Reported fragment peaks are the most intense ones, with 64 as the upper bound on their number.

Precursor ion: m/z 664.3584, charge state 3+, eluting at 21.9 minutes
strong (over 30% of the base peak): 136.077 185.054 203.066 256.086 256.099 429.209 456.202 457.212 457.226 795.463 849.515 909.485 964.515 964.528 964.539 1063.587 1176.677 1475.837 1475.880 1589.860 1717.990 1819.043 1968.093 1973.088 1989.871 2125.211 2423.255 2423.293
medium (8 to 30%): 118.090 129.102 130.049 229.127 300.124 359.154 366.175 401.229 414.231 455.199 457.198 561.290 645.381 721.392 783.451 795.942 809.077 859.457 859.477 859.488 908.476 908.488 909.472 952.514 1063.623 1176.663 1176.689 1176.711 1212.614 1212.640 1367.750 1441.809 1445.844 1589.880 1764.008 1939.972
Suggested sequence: DSAQNSVIIVDKNGRLVY
Confidence: 0.99
Other candidates: none in contention
Monoisotopic mass: 1990.0484 Da
Precursor error: +2.5 ppm
Bond coverage: 9 of 17
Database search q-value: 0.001
From protein: Transferrin receptor protein 1 (TFRC, P02786)
Residues: 194-211
Observed mass: 1990.053 Da
Fragment assignments: 136.077 = immonium Y | 185.054 = b2-H2O | 203.066 = b2 | 414.231 = NSVI internal | 429.209 = QNSV internal | 645.381 = y11^2 | 721.392 = y6 | 795.463 = y14^2 | 859.488 = y15^2 | 964.515 = y8 | 1063.587 = y9 | 1176.677 = y10 | 1475.837 = y13 | 1589.880 = y14 | 1717.990 = y15

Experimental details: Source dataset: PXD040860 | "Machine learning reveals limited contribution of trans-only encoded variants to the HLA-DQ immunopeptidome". The biological source of the sample is Homo sapiens. Sample conditions: run type: fraction series; strain: IHW09023; material: HLA-homozygous B lymphoblastoid cells; medium: RPMI with 15% fetal bovine serum and sodium pyruvate; extract: HLA-DQ-bound peptides (SPVL3 antibody affinity eluate); fraction: RP-HPLC fraction 21. Data were acquired on peptides that had not been treated with a protease. These spectra were measured on TripleTOF 5600.